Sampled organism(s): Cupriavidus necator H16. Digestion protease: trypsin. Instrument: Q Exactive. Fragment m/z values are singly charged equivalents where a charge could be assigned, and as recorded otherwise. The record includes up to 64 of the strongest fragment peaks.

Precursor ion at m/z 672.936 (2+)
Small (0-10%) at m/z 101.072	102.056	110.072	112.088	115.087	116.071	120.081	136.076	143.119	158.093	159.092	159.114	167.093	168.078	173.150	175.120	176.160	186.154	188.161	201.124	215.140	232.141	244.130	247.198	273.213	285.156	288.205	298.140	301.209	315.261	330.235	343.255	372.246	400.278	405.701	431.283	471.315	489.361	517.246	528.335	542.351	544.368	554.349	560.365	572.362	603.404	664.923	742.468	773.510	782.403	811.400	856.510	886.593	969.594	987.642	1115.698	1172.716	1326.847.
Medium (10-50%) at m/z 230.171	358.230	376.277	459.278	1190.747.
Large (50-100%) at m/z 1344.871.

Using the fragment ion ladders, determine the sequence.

Taking the precursor at m/z 672.936 with its charge of 2+, we get a neutral mass of 1343.857 Da.

y series, reading in from the C-terminus, initial value water plus a proton (19.018):
y1 376.277: +357.259 = K(+229.16)
y2 489.361: +113.084 = L/I
y3 603.404: +114.043 = N
y5 773.510: +170.106 = tentatively A + V, or G + L/I, order unknown
y6 886.593: +113.083 = L/I
y7 987.642: +101.049 = T
Subtracting the last y ion from MH+: 357.22 = Q with the terminal +229.16

b ladder (N-terminus first), start = proton (1.007):
b1 358.230: +357.223 = Q with the terminal +229.16
b2 459.278: +101.048 = T
b3 572.362: +113.084 = L/I
b5 742.468: +170.106 = tentatively A + V, or G + L/I, order unknown
b6 856.510: +114.042 = N
b7 969.594: +113.084 = L/I
Delta mass, final b ion to full peptide (MH+ minus water): 357.26 = K(+229.16)

These steps get as far as (tmt)-QTL[gap 170.106]NLK(tmt), leaving the gaps open. Mass does not tell L from I, so L stands for either.

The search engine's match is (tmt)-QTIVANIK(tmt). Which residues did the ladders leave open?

- VA: calculated 170.106, observed 170.106
Calculated mass 1343.854 Da; observed 1343.857 Da.

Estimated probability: 99%
Interpreted peaks:
mz,ion
376.277,y1
489.361,y2
603.404,y3
773.510,y5
886.593,y6
987.642,y7
358.230,b1
459.278,b2
572.362,b3
742.468,b5
856.510,b6
969.594,b7
554.349,b3-H2O
330.235,a1
431.283,a2
544.368,a3
1344.871,precursor
285.156,VAN internal
101.072,Q immonium
230.171,whole tag